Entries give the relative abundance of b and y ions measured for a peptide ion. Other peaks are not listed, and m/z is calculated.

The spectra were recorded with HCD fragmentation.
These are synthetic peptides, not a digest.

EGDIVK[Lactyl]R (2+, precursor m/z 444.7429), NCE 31
175.12:272 = y1 | 187.07:37 = b2 |
294.20:67 = y4^2 | 302.10:75 = b3 |
351.71:1 = y5^2 | 375.24:710 = y2 |
380.22:3 = y6^2 | 415.18:10 = b4 |
474.30:999 = y3 | 587.39:161 = y4 |
702.41:125 = y5 | 759.44:94 = y6

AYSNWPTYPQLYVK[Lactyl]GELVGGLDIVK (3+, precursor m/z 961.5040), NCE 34
147.11:617 = y1 | 235.11:288 = b2 |
246.18:235 = y2 | 359.27:88 = y3 |
436.18:85 = b4 | 457.29:89 = y9^2 |
474.29:127 = y4 | 622.26:489 = b5 |
644.40:264 = y6 | 701.42:999 = y7 |
800.49:513 = y8 | 913.57:308 = y9 |
983.43:259 = b8 | 1042.61:110 = y10 |
1082.60:124 = y19^2 | 1099.64:881 = y11 |
1281.19:104 = y22^2 | 1299.75:458 = y12 |
1321.62:93 = b11 | 1398.82:187 = y13 |
1561.88:94 = y14

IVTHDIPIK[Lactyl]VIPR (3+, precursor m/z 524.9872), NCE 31
136.59:9 = y2^2 | 175.12:162 = y1 |
193.13:5 = y3^2 | 213.16:66 = b2 |
272.17:353 = y2 | 283.65:20 = b5^2 |
314.21:20 = b3 | 340.19:39 = b6^2 |
342.72:86 = y5^2 | 385.26:364 = y3 |
388.72:149 = b7^2 | 399.27:15 = y6^2 |
445.26:7 = b8^2 | 447.79:192 = y7^2 |
451.27:13 = b4 | 484.32:999 = y4 |
545.32:14 = b9^2 | 566.29:368 = b5 |
594.85:3 = b10^2 | 630.38:16 = y10^2 |
651.40:106 = b11^2 | 679.38:658 = b6 |
680.90:1 = y11^2 | 684.44:707 = y5 |
776.43:85 = b7 | 797.52:90 = y6 |
889.51:139 = b8 | 894.58:115 = y7 |
1007.66:4 = y8 | 1089.63:32 = b9 |
1122.69:8 = y9 | 1188.70:14 = b10 |
1259.75:1 = y10

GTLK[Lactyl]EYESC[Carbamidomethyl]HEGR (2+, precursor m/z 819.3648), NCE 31
159.08:160 = b2 | 175.12:999 = y1 |
232.14:530 = y2 | 272.16:193 = b3 |
361.18:183 = y3 | 437.68:28 = y7^2 |
472.28:51 = b4 | 498.24:605 = y4 |
683.79:75 = y10^2 | 703.80:55 = b11^2 |
893.43:55 = b7 | 980.46:25 = b8 |
1463.61:28 = b12

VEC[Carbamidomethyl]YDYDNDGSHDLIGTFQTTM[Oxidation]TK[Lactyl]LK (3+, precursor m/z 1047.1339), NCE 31
147.11:611 = y1 | 229.12:647 = b2 |
260.20:999 = y2 | 389.15:42 = b3 |
455.75:26 = y7^2 | 460.31:69 = y3 |
519.78:32 = y8^2 | 561.36:86 = y4 |
593.31:59 = y9^2 | 667.24:8 = b5 |
672.35:41 = y11^2 | 708.40:36 = y5 |
809.44:169 = y6 | 898.86:11 = b15^2 |
910.49:309 = y7 | 911.47:187 = y15^2 |
954.99:72 = y16^2 | 977.89:7 = b17^2 |
983.50:13 = y17^2 | 1038.55:378 = y8 |
1051.43:26 = b18^2 | 1098.04:164 = y19^2 |
1155.55:6 = y20^2 | 1185.62:118 = y9 |
1237.08:139 = y21^2 | 1290.02:120 = b22^2 |
1294.59:184 = y22^2 | 1343.69:401 = y11 |
1376.13:13 = y23^2 | 1456.14:103 = y24^2 |
1456.77:62 = y12 | 1684.88:30 = y14 |
1853.73:20 = b16 | 1908.97:9 = y16

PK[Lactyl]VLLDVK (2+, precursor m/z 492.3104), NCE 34
147.11:731 = y1 | 246.18:999 = y2 |
298.18:952 = b2 | 312.21:5 = b5^2 |
361.21:119 = y3 | 397.24:751 = b3 |
443.78:10 = y7^2 | 474.29:108 = y4 |
510.33:448 = b4 | 587.38:153 = y5 |
623.41:129 = b5 | 686.44:292 = y6 |
738.44:477 = b6 | 837.51:14 = b7 |
886.56:225 = y7

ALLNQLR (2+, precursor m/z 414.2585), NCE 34
175.12:321 = y1 | 185.13:232 = b2 |
288.20:103 = y2 | 416.26:130 = y3 |
530.30:683 = y4 | 643.39:999 = y5 |
756.47:47 = y6

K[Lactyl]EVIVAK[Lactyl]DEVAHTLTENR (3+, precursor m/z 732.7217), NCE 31
175.12:554 = y1 | 289.16:87 = y2 |
330.17:999 = b2 | 367.20:14 = y6^2 |
418.20:116 = y3 | 429.23:964 = b3 |
435.73:75 = y7^2 | 471.24:141 = y8^2 |
514.29:109 = b8^2 | 519.25:143 = y4 |
520.78:49 = y9^2 | 542.32:114 = b4 |
585.30:62 = y10^2 | 628.34:14 = b10^2 |
632.34:48 = y5 | 641.39:30 = b5 |
642.81:100 = y11^2 | 742.87:134 = y12^2 |
778.39:292 = y13^2 | 827.92:399 = y14^2 |
870.44:362 = y7 | 884.47:419 = y15^2 |
934.00:367 = y16^2 | 941.48:380 = y8 |
998.52:117 = y17^2 | 1011.52:10 = b17^2 |
1027.57:31 = b8 | 1040.55:81 = y9 |
1169.59:200 = y10 | 1284.62:201 = y11 |
1555.77:92 = y13

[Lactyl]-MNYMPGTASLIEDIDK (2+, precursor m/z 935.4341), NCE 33
147.11:50 = y1 | 262.14:49 = y2 |
375.22:30 = y3 | 490.25:35 = y4 |
619.29:76 = y5 | 629.83:49 = y12^2 |
695.35:17 = y13^2 | 732.38:47 = y6 |
845.46:43 = y7 | 932.49:81 = y8 |
1003.53:43 = y9 | 1104.58:26 = y10 |
1161.60:65 = y11 | 1258.65:999 = y12 |
1389.69:112 = y13

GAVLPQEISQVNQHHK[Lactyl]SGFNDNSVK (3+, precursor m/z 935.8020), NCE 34
129.07:117 = b2 | 147.11:274 = y1 |
228.13:999 = b3 | 447.26:130 = y4 |
842.40:129 = y14^2 | 880.42:139 = y8 |
967.45:188 = y9 | 1120.54:242 = y19^2 |
1167.56:197 = y10 | 1233.09:287 = y21^2

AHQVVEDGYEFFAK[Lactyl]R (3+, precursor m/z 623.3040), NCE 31
175.12:470 = y1 | 209.10:307 = b2 |
223.64:16 = y3^2 | 268.15:59 = b5^2 |
297.17:195 = y4^2 | 332.67:24 = b6^2 |
337.16:365 = b3 | 370.71:78 = y5^2 |
375.24:297 = y2 | 390.19:44 = b7^2 |
418.70:12 = b8^2 | 436.23:415 = b4 |
446.27:913 = y3 | 500.23:5 = b9^2 |
535.30:358 = b5 | 564.75:25 = b10^2 |
593.34:925 = y4 | 664.34:157 = b6 |
740.41:999 = y5 | 779.37:47 = b7 |
836.39:465 = b8 | 869.45:375 = y6 |
999.45:183 = b9 | 1032.51:22 = y7 |
1089.54:2 = y8 | 1128.50:107 = b10 |
1204.56:5 = y9 | 1275.56:10 = b11

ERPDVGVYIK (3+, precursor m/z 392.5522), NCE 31
147.11:999 = y1 | 192.11:3 = b3^2 |
212.13:55 = y3^2 | 249.62:16 = b4^2 |
260.20:216 = y2 | 261.67:51 = y4^2 |
286.15:141 = b2 | 290.18:38 = y5^2 |
327.66:64 = b6^2 | 339.71:8 = y6^2 |
383.20:119 = b3 | 423.26:759 = y3 |
445.75:28 = y8^2 | 498.23:670 = b4 |
522.33:555 = y4 | 579.35:564 = y5 |
597.30:127 = b5 | 654.32:262 = b6 |
678.42:21 = y6 | 753.39:4 = b7 |
793.45:36 = y7 | 916.45:6 = b8